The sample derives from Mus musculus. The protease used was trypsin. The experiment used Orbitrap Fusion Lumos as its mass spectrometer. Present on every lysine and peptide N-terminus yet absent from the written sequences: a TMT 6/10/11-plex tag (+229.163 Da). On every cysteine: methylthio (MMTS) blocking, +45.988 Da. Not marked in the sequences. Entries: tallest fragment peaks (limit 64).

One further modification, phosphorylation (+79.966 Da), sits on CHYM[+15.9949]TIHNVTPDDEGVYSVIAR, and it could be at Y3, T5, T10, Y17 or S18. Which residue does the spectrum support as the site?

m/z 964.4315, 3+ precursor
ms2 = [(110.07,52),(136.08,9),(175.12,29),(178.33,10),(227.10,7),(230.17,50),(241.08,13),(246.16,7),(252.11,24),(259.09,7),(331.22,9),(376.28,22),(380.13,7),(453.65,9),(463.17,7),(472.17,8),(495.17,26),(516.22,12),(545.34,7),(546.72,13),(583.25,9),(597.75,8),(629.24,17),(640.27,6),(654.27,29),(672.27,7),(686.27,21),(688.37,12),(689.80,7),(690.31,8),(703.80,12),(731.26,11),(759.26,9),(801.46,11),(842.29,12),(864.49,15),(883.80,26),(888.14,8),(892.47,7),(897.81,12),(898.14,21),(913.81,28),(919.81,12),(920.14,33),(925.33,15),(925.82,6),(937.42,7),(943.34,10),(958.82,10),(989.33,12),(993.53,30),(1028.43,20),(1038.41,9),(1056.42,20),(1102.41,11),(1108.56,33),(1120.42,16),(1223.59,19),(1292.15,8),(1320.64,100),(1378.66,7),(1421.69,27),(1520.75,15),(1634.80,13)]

The observation of b3^2+ at 380.13, b4^2+ at 453.65 and b3 at 759.26 is consistent with Y3 and inconsistent with T5. It is Y3, and not T10, that fits b7^2+ at 629.24, b8^2+ at 686.27 and y13 at 1421.69. Ion evidence (y9 at 993.53, y10 at 1108.56 and y12 at 1320.64) fits Y3, not Y17. With the modification at Y3, the peptide reads CHY[+79.9663]M[+15.9949]TIHNVTPDDEGVYSVIAR.

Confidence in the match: secure
What each peak is: imm(H) (110.07) | imm(Y) (136.08) | y1 (175.12) | intact tag (230.17) | y2 (246.16) | internal HN (252.11) | b3^2+ (380.13) | b4^2+ (453.65) | b5-18^2+ (495.17) | b2 (516.22) | y5 (545.34) | b7^2+ (629.24) | b8^2+ (686.27) | a3 (731.26) | b3 (759.26) | b4-64 (842.29) | y8 (864.49) | b5-64 (943.34) | b5-18 (989.33) | y9 (993.53) | b6-64 (1056.42) | b6-18 (1102.41) | y10 (1108.56) | b6 (1120.42) | y11 (1223.59) | y12 (1320.64) | y13 (1421.69) | y14 (1520.75) | y15 (1634.80)